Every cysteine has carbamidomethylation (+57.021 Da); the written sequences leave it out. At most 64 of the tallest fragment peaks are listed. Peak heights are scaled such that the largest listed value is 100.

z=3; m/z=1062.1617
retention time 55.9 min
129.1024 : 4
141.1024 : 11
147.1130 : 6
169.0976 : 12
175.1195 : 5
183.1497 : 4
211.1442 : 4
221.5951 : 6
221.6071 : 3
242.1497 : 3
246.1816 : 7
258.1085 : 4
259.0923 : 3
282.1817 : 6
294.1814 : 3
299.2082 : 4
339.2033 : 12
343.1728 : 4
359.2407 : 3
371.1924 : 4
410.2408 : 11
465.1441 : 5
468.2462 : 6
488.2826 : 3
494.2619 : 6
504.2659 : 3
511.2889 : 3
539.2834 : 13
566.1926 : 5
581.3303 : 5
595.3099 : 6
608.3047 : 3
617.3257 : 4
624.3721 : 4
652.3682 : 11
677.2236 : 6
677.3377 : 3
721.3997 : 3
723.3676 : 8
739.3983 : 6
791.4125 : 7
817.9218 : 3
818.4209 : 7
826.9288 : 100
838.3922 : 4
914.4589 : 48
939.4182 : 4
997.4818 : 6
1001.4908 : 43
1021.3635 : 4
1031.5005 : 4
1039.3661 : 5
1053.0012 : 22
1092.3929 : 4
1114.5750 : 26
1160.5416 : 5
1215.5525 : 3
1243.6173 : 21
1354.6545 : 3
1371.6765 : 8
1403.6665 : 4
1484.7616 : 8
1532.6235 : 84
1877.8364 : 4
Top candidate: [Acetyl]-MDWFGYYGGPCRAPLQELSPAEEEALR
Certainty: good
Modifications: acetylation on the N-terminus; Chemical formula: C142H206N36O44S2; Precursor mass error: +6.4 ppm; Explained intensity: 71%; Bonds covered: 12 of 26; Precursor neutral mass: 3183.463 Da
Assignments:
internal AP-CO: 141.1024
internal AP: 169.0976
y1: 175.1195
internal PL-CO: 183.1497
internal PL: 211.1442
internal LQ: 242.1497
internal QE: 258.1085
internal EE: 259.0923
internal APL: 282.1817
internal PLQ: 339.2033
y3: 359.2407
internal LQE: 371.1924
internal APLQ: 410.2408
internal PLQE: 468.2462
y4: 488.2826
internal PLQEL: 581.3303
y5: 617.3257
y12-H2O(2+): 677.3377
y14(2+): 791.4125
y15-H2O(2+): 817.9218
y15-NH3(2+): 818.4209
y15(2+): 826.9288
y8: 914.4589
y9: 1001.4908
y10: 1114.5750
y11: 1243.6173
y12-NH3: 1354.6545
y12: 1371.6765
y13: 1484.7616
b12: 1532.6235

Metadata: The sample was sourced from Homo sapiens. Fragmentation by HCD.